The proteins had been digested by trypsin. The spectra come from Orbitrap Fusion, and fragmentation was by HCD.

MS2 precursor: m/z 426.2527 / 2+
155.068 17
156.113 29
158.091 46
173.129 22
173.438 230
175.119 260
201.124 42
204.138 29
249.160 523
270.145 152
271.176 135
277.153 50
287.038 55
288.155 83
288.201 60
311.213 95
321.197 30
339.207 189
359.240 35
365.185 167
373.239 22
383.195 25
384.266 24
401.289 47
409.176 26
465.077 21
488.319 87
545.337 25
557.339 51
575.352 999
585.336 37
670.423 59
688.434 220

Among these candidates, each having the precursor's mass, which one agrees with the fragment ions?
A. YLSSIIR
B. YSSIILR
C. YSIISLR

Best fit: A

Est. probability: 0.99
Peak labels: 158.091: y1-NH3; 173.129: int LS-CO; 175.119: y1; 201.124: int LS; 249.160: a2; 270.145: int LSS-H2O; 271.176: y2-NH3; 277.153: b2; 288.155: int LSS; 288.201: y2; 384.266: y3-NH3; 401.289: y3; 488.319: y4; 557.339: y5-H2O; 575.352: y5; 670.423: y6-H2O; 688.434: y6